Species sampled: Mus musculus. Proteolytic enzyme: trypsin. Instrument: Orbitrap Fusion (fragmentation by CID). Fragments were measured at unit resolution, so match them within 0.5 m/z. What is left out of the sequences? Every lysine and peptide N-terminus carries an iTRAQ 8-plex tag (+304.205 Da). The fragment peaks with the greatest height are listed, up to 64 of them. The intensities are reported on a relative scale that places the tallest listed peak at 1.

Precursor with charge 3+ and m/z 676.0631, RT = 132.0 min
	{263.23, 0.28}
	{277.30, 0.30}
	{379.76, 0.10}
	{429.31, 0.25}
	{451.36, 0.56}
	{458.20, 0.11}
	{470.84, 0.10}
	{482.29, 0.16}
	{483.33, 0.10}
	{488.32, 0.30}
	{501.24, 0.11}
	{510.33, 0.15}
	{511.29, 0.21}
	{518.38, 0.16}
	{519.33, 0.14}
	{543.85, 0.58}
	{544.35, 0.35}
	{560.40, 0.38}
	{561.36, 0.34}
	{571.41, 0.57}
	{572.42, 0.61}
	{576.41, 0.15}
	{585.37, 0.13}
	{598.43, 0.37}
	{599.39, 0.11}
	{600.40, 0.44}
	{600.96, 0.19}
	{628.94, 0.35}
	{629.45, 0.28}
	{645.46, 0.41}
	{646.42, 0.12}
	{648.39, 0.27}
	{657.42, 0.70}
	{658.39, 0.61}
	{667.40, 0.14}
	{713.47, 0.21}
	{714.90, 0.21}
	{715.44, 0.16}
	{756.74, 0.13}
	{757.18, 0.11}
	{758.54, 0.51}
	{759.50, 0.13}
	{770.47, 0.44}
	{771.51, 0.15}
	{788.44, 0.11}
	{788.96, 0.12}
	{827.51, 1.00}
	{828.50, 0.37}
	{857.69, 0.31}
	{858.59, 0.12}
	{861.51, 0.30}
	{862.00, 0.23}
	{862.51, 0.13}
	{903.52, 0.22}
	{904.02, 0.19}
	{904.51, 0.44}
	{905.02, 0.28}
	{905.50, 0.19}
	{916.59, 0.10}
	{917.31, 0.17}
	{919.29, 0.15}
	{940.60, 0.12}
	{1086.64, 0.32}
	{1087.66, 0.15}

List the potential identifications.
GALVIVNDLGGDFK - high

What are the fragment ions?
451.36 y1
470.84 y6^2
518.38 a3
543.85 b8^2
585.37 y8^2
598.43 y2
599.39 y2 M+1
600.40 b9^2
628.94 b10^2
645.46 b4
646.42 b4 M+1
648.39 b11-H2O^2
657.42 b11^2
713.47 y3
714.90 b12^2
758.54 b5
759.50 b5 M+1
770.47 y4
771.51 y4 M+1
788.44 b13^2
827.51 y5
828.50 y5 M+1
857.69 b6
858.59 b6 M+1
940.60 y6
1086.64 b8
1087.66 b8 M+1

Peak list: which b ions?
b4, b5, b6, b8, b9, b10, b11, b12 and b13.